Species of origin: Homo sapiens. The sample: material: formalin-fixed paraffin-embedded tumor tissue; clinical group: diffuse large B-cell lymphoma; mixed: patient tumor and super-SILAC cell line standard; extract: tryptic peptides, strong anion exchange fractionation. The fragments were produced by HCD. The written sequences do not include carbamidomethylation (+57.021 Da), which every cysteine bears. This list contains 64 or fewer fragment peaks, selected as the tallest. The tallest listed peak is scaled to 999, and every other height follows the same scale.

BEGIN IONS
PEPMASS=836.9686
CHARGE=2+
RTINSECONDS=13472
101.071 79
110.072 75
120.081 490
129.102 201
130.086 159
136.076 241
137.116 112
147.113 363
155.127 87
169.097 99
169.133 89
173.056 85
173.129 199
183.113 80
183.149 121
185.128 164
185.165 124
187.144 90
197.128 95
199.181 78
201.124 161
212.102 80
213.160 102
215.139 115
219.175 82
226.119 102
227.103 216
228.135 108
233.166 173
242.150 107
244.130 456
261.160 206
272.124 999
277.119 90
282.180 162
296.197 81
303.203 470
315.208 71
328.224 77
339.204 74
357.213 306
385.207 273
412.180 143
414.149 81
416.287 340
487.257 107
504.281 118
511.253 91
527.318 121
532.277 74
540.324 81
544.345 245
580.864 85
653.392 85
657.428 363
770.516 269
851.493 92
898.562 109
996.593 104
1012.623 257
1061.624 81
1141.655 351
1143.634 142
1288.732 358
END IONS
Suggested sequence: N[Deamidated]GVLFENQLLQIGVK
Chance of being right: 99%
Alternative assignments: nothing close
PTMs: deamidation on N1
Calculated mass: 1671.9196 Da
Intensity explained: 65%
Protein's organism: Homo sapiens
Observed mass: 1671.923 Da
Assigned peaks:
mz,ion
272.124,b3
120.081,imm. F
303.203,y3
244.130,a3
147.113,y1
657.428,y6
1288.732,y11
1141.655,y10
416.287,y4
357.213,a4
385.207,b4
770.516,y7
1012.623,y9
544.345,y5
261.160,int LF
129.102,y1-H2O
233.166,int LF-CO
130.086,y1-NH3
185.165,int VL-CO
527.318,y5-NH3
504.281,a5
898.562,y8
242.150,int QL
213.160,int VL
277.119,int FE
173.056,b2
101.071,imm. Q
532.277,b5